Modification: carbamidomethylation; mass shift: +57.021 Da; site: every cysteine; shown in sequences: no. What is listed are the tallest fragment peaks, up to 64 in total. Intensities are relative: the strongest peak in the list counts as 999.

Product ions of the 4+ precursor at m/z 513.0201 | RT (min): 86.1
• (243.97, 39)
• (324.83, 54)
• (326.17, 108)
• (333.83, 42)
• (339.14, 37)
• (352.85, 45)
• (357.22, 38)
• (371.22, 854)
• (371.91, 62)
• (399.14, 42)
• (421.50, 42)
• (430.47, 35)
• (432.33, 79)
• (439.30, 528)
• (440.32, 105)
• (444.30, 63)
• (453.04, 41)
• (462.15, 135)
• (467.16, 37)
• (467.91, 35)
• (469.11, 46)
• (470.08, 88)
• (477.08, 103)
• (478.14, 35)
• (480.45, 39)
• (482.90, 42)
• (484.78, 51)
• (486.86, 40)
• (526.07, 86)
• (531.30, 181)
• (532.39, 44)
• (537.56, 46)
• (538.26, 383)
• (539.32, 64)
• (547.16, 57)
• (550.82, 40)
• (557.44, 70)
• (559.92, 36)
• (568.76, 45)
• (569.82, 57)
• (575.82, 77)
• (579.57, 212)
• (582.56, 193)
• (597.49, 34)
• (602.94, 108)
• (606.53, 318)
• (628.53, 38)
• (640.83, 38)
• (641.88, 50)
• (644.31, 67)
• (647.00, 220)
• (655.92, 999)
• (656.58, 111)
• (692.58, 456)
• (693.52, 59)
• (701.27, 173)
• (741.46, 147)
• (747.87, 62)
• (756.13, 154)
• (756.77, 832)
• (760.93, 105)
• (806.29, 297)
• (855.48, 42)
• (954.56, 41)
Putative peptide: DKISLFCHVGPEQVLAVH
Confidence: 99%
Other contenders: none
PTMs: only the fixed ones; Error: -0.0 ppm; Share of listed intensity explained: 39%; Source protein: CTP synthase (ura7, O42644); Position in protein: 226-243; Taxon: Schizosaccharomyces pombe; Precursor neutral mass: 2048.051 Da; Order not shown by the fragments: D1-K2, F6-V9, P11-E12, A16-H18
Ion assignments:
756.77 → b_13^2+
439.30 → y_4
692.58 → b_12^2+
538.26 → y_5
806.29 → b_14^2+
579.57 → b_10^2+
462.15 → b_12^3+
326.17 → y_3
602.94 → y_16^3+
440.32 → y_4 isotope
557.44 → b_5
444.30 → b_4
550.82 → b_9^2+
243.97 → b_2
357.22 → b_3

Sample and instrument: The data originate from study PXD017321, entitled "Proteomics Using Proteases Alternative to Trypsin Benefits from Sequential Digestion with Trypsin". Source species: Schizosaccharomyces pombe OY26. The sample: strain: oy26; material: whole cell lysate; extract: in-gel digest with AspN. The proteins had been digested by Asp-N. Setup: LTQ Orbitrap Elite, CID. Fragment masses are of low resolution, good to about 0.5 m/z.